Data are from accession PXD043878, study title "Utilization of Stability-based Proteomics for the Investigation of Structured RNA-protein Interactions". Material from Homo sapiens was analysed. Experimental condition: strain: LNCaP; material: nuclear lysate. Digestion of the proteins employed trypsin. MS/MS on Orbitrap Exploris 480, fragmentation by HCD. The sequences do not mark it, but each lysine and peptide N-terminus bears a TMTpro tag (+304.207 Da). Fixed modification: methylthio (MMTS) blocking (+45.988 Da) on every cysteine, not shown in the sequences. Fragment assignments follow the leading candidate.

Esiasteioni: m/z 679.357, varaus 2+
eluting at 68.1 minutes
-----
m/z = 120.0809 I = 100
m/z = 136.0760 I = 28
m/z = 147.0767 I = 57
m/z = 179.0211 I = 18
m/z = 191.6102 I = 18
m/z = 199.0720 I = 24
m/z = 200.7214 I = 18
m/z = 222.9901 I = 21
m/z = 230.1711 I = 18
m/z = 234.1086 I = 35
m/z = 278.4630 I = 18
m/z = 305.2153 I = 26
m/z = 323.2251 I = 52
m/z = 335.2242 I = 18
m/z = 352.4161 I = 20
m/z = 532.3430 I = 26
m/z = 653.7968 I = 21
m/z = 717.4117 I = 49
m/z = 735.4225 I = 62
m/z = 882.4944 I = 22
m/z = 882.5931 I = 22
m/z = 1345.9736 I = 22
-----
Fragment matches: imm F at 120.0809, b4 at 735.4225, y1 at 147.0767, b4-H2O at 717.4117, y2 at 234.1086, tag ion at 305.2153, b5 at 882.4944
Best hit: DLTTFLESQ, confident, 99%
Modified residues: only the fixed ones
Chemical formula: C54[13C]7H97N11[15N]2O21
Monoisotopic mass: 1356.7098 Da
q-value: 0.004
From protein: Serine/threonine-protein kinase TAO3 (TAOK3, Q9H2K8)
Position in protein: 544-552